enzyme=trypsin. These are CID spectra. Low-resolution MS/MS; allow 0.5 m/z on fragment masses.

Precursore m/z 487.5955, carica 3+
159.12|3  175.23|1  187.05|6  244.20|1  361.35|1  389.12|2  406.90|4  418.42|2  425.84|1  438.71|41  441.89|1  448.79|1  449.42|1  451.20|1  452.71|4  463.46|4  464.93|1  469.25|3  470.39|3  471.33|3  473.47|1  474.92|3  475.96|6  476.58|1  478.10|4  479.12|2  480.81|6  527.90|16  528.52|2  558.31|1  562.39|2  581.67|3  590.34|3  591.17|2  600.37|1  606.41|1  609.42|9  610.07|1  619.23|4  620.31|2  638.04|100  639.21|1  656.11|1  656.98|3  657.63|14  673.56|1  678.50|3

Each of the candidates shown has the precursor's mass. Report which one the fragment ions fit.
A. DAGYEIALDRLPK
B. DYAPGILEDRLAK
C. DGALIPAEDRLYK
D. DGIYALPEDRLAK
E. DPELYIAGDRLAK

Candidate A. Matched b and y fragment ions: 9 for A, 4 for B, 6 for C, 5 for D and 3 for E.

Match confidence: confident
Labelled peaks: y8++ at 463.46, y9++ at 527.90, y11++ at 638.04, b2+ at 187.05, b9++ at 474.92, b12++ at 657.63, a2+ at 159.12, b11++ or y10++ at 609.42